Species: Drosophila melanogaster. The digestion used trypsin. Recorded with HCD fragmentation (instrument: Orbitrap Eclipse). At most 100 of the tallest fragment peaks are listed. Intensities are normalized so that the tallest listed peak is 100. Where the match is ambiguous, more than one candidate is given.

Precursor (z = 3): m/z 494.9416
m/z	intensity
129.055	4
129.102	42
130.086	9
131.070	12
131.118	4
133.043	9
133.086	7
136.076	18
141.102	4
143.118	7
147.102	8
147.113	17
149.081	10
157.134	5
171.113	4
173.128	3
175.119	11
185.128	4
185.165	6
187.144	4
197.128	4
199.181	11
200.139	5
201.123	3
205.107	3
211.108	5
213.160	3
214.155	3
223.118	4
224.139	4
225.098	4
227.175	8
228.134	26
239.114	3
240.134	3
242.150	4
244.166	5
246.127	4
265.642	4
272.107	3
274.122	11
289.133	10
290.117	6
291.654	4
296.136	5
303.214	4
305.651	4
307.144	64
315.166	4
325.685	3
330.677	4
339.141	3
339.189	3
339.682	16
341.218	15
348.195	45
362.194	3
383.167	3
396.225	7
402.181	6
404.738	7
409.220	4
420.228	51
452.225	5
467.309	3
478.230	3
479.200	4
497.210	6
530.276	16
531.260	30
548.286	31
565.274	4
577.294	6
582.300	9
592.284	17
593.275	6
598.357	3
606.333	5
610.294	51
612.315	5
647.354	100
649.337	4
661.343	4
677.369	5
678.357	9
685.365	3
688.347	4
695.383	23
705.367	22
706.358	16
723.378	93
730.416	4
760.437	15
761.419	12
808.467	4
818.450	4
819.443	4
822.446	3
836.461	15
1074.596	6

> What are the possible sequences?
IGTHSNLIVQLC(+57.02)K [confident]

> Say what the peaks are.
y1-H2O 129.102, y1-NH3 130.086, imm(C(cam)) 133.043, a2 143.118, y1 147.113, b2 171.113, int. IV-CO 185.165, int. LI-CO 199.181, int. NL-CO 200.139, int. IV 213.160, int. QL-CO 214.155, int. HS 225.098, int. LI 227.175, int. NL 228.134, int. TH 239.114, int. QL 242.150, a3 244.166, int. LC(+57.02)-CO 246.127, int. LC(+57.02) 274.122, y2-H2O 289.133, y2-NH3 290.117, int. GTH 296.136, b6^2+ 305.651, y2 307.144, int. SNL 315.166, int. HSN 339.141, int. NLI 341.218, b7^2+ 362.194, int. GTHS 383.167, int. QLC(+57.02) 402.181, b4 409.220, y3 420.228, int. HSNL 452.225, y4-H2O 530.276, y4-NH3 531.260, y4 548.286, a6 582.300, b6-H2O 592.284, y10^2+ 606.333, b6 610.294, y5 647.354, y12^2+ 685.365, a7 695.383, b7-H2O 705.367, b7-NH3 706.358, b7 723.378, y6 760.437, a8 808.467, b8-H2O 818.450, b8-NH3 819.443, b8 836.461, y9 1074.596